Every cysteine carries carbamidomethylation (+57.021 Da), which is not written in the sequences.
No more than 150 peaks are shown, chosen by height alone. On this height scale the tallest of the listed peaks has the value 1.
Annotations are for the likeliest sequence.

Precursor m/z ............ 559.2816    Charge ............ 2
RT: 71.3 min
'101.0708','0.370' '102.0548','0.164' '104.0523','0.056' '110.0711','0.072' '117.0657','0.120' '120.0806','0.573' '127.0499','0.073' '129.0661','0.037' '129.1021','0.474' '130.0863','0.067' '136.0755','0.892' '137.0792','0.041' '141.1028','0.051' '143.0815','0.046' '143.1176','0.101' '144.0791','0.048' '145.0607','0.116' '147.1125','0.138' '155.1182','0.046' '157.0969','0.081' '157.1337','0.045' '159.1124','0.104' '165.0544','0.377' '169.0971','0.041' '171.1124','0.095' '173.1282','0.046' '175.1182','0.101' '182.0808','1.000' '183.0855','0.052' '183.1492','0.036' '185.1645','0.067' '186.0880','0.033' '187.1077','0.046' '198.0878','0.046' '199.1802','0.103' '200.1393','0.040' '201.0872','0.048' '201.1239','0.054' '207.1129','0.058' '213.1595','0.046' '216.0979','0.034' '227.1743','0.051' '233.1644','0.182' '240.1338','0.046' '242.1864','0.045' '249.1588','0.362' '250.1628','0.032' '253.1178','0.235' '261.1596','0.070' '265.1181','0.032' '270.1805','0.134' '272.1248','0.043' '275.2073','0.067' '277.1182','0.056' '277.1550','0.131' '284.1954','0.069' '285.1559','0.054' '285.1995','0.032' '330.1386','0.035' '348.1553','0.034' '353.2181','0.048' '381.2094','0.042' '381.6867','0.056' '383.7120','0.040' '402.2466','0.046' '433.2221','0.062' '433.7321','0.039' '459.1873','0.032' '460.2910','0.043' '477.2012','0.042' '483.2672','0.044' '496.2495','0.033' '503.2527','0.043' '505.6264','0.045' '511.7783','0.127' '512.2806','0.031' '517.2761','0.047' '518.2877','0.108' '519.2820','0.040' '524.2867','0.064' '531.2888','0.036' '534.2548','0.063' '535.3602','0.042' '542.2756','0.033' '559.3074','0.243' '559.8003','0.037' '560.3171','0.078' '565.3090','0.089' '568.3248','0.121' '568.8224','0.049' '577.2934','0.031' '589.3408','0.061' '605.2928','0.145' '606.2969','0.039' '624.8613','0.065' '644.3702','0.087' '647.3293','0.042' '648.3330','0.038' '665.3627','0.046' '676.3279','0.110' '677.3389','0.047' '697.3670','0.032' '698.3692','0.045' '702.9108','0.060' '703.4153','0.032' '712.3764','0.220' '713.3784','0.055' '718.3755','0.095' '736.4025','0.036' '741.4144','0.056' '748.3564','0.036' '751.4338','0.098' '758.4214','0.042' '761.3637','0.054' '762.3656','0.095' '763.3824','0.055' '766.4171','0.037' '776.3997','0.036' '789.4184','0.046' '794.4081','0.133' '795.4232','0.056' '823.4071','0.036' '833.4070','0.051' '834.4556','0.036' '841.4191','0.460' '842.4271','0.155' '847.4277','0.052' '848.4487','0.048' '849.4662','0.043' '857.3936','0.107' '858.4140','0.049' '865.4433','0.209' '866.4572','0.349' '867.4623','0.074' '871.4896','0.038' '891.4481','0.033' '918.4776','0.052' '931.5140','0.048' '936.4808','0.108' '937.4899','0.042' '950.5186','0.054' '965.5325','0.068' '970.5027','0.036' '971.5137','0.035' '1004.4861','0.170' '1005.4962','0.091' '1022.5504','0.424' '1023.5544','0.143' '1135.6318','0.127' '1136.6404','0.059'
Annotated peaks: 182.0808 y1 +Y; 253.1178 y2 +A; 857.3936 y7; 261.1596 b2 +FL; 665.3627 b5 +KEF; 794.4081 b6 +E; 865.4433 b7 +A; 433.2221 b7++; 936.4808 b8 +A; 776.3997 b6-H2O; 847.4277 b7-H2O; 918.4776 b8-H2O; 233.1644 a2; 766.4171 a6; 272.1248 internal EAA; 348.1553 internal FEA; 534.2548 internal KEFE; 102.0548 immonium E; 120.0806 immonium F; 136.0755 immonium Y; 137.0792 immonium Y isotope; 183.0855 y1 isotope; 937.4899 b8 isotope
What it could be:
- FLKEFEAAY - 99%
PTMs: none | Molecular formula: C55H76N10O15 | Intensity explained: 29% | Stretches of unproven order: F1-L2, K3-F5
Probably mixed in: GSQGVLLGVDSEFIKK [z=3] - 145.0607 b2; 147.1125 y1; 275.2073 y2; 330.1386 b4; 535.3602 y4; 751.4338 y6; 866.4572 y7; 965.5325 y8; 1022.5504 y9; 1135.6318 y10

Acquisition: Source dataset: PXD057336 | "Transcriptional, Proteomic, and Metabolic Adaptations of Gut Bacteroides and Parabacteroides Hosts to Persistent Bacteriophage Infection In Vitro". Protein cleavage by trypsin. Note that the data were acquired on Orbitrap Exploris 480 with HCD fragmentation.